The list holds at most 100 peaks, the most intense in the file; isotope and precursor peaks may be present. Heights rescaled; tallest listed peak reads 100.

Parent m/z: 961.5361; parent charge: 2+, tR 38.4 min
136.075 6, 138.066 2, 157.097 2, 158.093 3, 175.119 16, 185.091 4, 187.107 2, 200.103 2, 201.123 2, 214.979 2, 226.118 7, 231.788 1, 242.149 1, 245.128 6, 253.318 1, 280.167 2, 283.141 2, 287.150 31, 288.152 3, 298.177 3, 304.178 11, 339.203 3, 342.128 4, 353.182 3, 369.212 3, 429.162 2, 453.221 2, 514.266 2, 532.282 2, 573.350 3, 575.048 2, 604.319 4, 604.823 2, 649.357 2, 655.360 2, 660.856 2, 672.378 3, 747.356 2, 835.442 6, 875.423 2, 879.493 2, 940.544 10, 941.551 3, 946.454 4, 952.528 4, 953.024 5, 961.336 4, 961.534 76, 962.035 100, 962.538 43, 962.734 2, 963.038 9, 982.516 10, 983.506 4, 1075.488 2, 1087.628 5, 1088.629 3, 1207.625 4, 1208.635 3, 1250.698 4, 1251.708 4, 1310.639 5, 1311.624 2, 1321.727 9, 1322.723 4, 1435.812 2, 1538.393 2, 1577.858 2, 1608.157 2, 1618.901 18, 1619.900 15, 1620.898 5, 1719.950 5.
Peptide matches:
  FRPSIAYFPQIVSVAAR (prob. 99%)
Species: Mus musculus
Order taken from the database: F1-R2, P3-I5, P9-Q10, V12-A16
What each peak is:
136.075  immonium Y
157.097  int(PS-28)
158.093  y1-17
175.119  y1
185.091  int(PS)
187.107  int(VS)
201.123  int(SI)
226.118  int(PQ)
242.149  int(QI)
245.128  int(FP)
280.167  int(PSI-18)
287.150  b2-17
288.152  b2-17+i
298.177  int(PSI)
304.178  b2
339.203  int(PQI)
369.212  int(PSIA)
604.319  b10^2
604.823  b10^2+i
655.360  b6-17
660.856  b11^2
672.378  b6
835.442  b7
879.493  y16-17^2
940.544  y9
941.551  y9+i
952.528  precursor-18^2
953.024  precursor-18^2+i
961.534  precursor^2
962.035  precursor^2+i
962.538  precursor^2+2i
963.038  precursor^2+3i
982.516  b8
1087.628  y10
1088.629  y10+i
1207.625  b10
1208.635  b10+i
1250.698  y11
1251.708  y11+i
1321.727  y12
1322.723  y12+i
1618.901  y15
1619.900  y15+i
1620.898  y15+2i

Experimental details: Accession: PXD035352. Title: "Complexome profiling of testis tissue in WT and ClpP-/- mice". Material from Mus musculus was analysed. The study asks how loss of the mitochondrial matrix peptidase CLPP (model of Perrault syndrome) affects assembly and stability of mitochondrial protein complexes. Mitochondria from testis of one wild-type and one ClpP-/- mouse (8 weeks) were separated by blue native gel electrophoresis, and each lane was cut into fractions analysed by LC-MS/MS (complexome profiling). Conditions of this sample: run type: fraction series; material: testis mitochondria; genotype: ClpP knockout; extract: digitonin-solubilised mitochondrial complexes, blue native gel slice. The digesting enzyme was trypsin. Tandem mass spectra were obtained on Q Exactive by means of HCD fragmentation.